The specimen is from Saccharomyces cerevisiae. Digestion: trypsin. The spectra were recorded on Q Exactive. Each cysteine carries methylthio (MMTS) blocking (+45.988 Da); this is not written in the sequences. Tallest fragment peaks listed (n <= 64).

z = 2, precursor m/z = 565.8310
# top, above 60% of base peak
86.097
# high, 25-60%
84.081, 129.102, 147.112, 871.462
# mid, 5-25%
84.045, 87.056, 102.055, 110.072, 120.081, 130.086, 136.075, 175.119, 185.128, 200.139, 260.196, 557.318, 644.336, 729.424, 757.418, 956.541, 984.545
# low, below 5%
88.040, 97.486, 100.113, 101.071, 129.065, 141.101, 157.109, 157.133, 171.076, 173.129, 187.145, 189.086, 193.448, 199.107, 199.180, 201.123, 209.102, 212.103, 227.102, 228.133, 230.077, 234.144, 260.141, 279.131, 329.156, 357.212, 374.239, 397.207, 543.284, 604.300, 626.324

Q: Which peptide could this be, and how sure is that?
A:
  RGDLTTLNLK (99%)

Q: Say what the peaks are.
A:
- 84.081: imm K-NH3
- 86.097: imm L/I
- 87.056: imm N
- 88.040: imm D
- 129.102: y1-H2O
- 130.086: y1-NH3
- 147.112: y1
- 200.139: internal LN-CO
- 228.133: internal LN
- 260.196: y2
- 329.156: b3
- 357.212: y3-NH3
- 374.239: y3
- 543.284: b5
- 557.318: precursor-NH3 2+
- 626.324: b6-H2O
- 644.336: b6
- 729.424: a7
- 757.418: b7
- 871.462: b8
- 956.541: y9-H2O
- 984.545: b9

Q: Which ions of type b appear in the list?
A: b3, b5, b6, b7, b8 and b9.

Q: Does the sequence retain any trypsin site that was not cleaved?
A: 1, namely after R1.

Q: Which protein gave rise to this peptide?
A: E3 ubiquitin-protein ligase UBR1 (UBR1, P19812), residues 1773 to 1782.